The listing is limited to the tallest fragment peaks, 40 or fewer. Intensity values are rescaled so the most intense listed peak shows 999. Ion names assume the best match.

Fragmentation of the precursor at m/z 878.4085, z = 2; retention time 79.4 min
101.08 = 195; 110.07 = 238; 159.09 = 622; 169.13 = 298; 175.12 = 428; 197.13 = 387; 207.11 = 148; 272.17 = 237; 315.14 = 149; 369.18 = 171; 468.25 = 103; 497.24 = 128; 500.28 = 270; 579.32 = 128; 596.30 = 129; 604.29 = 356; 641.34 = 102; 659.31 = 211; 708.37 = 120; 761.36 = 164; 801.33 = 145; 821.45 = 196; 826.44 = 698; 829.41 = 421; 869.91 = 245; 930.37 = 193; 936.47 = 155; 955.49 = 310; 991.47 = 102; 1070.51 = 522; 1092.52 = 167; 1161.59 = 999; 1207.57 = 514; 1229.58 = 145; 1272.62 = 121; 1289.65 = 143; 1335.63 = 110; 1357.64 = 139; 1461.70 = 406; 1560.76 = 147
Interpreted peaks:
ion	m/z
y1 +R	175.12
y4 +PLD	500.28
y7 +PQT	826.44
y8 +E	955.49
y9 +D	1070.51
y10 +H	1207.57
y10++	604.29
y11 +Q	1335.63
y12++ +W	761.36
b6	801.33
b7 +E	930.37
y11-H2O++	659.31
a2	207.11
internal WQ	315.14
imm(H)	110.07
imm(W)	159.09
First choice: SFWQHDEPQTPLDR (99%)
Molecular formula: C78H110N22O25
Mass error: +0.7 ppm
Intensity explained: 49%
Backbone bonds with an ion: 8 of 13
Protein: Apolipoprotein A-I (APOA1, P08250)
Residues: 20-33
Order taken from the database: S1-F2, P8-T10, P11-D13

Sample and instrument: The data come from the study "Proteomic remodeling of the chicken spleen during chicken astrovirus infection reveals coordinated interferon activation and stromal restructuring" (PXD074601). Taxonomy: Gallus gallus. Conditions of this sample: strain: specific-pathogen-free White Leghorn; material: spleen; time: 4 days post-infection. Proteins were subjected to digestion with trypsin. Acquired on Q Exactive.